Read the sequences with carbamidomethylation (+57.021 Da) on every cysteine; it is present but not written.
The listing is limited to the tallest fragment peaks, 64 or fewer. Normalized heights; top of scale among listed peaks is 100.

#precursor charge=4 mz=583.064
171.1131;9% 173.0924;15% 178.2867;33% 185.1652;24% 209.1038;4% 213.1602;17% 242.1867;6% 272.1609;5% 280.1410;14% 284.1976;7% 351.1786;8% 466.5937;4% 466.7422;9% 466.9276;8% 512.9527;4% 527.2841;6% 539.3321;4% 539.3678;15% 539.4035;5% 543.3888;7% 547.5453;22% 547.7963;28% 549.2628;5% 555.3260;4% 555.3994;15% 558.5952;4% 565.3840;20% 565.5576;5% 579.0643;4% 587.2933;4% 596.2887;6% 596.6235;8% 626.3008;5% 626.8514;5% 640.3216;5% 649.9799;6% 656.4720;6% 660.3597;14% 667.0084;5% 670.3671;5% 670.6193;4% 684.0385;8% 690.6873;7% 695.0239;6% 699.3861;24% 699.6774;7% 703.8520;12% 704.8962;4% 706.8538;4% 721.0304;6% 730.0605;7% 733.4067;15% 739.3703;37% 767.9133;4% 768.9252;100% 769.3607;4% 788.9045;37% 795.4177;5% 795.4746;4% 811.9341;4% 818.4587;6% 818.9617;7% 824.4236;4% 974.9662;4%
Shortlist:
#1 AAHAPFISHPAEFCHLLVALK | 90%
Elemental formula: C109H165N29O26S
Calculated monoisotopic mass: 2328.2201 Da
Matched intensity: 27%
Bond coverage: 9 of 20
Protein: Pimeloyl-[acyl-carrier protein] methyl ester esterase (bioH, P13001)
Neutral mass: 2328.227 Da
Residues the ladder does not order: P5-S8, P10-H15, L17-V18, L20-K21
Ions assigned:
  242.1867 y2-H2O
  280.1410 b3
  351.1786 b4
  466.5937 y12+++
  466.7422 b9++
  543.3888 y5
  547.5453 y19++++
  547.7963 y19++++ isotope
  558.5952 b15+++
  596.2887 b16+++
  596.6235 b16+++ isotope
  656.4720 y6
  660.3597 y17+++
  667.0084 b18+++
  684.0385 y18+++
  690.6873 b19+++
  699.3861 y12++
  767.9133 y13++
  795.4177 b8

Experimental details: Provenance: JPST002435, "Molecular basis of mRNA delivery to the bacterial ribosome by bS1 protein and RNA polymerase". The sample was sourced from Escherichia coli. Experimental condition: fraction: peptide SEC fraction 8. enzyme=trypsin. Run on Orbitrap Fusion Lumos, fragmented with HCD.